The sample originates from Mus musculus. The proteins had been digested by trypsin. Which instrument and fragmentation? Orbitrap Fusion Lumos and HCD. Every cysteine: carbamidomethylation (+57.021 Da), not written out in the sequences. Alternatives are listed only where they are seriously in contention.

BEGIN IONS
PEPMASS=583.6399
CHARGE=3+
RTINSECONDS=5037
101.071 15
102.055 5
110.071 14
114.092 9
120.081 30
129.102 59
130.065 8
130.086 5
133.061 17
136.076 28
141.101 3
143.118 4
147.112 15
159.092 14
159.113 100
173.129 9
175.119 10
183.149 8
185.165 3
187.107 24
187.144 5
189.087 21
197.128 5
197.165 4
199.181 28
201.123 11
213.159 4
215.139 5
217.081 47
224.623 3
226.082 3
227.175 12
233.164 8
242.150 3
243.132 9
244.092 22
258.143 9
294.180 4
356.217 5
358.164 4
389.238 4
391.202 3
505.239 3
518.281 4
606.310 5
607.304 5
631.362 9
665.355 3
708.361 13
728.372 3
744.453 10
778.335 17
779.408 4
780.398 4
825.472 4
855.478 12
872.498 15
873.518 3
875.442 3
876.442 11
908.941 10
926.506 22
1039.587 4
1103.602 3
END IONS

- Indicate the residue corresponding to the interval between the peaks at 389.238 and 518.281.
  Gap 129.043: glutamate (E), residue mass 129.043.

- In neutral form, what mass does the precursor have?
  M = (m/z − 1.00728) × 3 = 1747.898 Da.

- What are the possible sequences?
    DQYKNEVQLLEIEK (prob. 0.99)

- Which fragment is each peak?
  101.071	Q immonium
102.055	E immonium
129.102	y1-H2O+
130.086	y1-NH3+
136.076	Y immonium
147.112	y1+
226.082	b2-H2O+
244.092	b2+
258.143	y2-H2O+
356.217	internal-LLE
389.238	y3+
518.281	y4+
631.362	y5+
728.372	b12-H2O++
744.453	y6+
778.335	b6+
855.478	y7-NH3+
872.498	y7+

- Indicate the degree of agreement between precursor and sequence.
  By calculation the m/z is 583.6404, which means an error of -0.8 ppm.